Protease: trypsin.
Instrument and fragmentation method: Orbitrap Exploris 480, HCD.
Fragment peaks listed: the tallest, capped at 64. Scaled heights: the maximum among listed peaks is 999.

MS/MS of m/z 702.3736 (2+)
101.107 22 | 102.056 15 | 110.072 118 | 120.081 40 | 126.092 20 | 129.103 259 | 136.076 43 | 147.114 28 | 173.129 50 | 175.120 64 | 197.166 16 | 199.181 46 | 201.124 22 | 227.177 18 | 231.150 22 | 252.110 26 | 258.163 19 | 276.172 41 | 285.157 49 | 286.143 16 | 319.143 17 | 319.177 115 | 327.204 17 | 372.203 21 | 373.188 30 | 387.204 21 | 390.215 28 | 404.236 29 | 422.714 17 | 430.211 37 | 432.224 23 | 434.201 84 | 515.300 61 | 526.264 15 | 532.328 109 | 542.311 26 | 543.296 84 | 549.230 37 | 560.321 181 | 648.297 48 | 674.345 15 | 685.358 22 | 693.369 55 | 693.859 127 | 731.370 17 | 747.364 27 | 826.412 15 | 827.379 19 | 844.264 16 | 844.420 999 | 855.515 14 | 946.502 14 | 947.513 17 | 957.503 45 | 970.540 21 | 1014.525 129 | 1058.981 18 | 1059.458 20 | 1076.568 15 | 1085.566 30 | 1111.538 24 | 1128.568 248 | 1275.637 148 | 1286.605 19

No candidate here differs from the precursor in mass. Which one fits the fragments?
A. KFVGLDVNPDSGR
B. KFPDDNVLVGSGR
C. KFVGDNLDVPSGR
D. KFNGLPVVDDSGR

Candidate D, KFNGLPVVDDSGR. Matched b and y ion counts: 8 for A, 6 for B, 8 for C and 18 for D.

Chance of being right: 0.99
Ion assignments: 844.420: y8+, 1128.568: y11+, 560.321: b5+, 1275.637: y12+, 1014.525: y10+, 693.859: parent-NH3++, 319.177: y3+, 532.328: a5+, 434.201: y4+, 543.296: b5-NH3+, 175.120: y1+, 693.369: parent-H2O++, 285.157: int(NGL), 648.297: y6+, 957.503: y9+, 276.172: b2+, 120.081: immonium F, 549.230: y5+, 430.211: b4-NH3+, 1085.566: b10+, 373.188: b3-NH3+, 390.215: b3+, 747.364: y7+, 542.311: b5-H2O+, 1111.538: y11-NH3+, 432.224: int(FNGL), 101.107: a1+, 970.540: b9+, 372.203: b3-H2O+, 258.163: b2-H2O+, 422.714: y8++, 319.143: int(FNG), 826.412: y8-H2O+, 855.515: b8+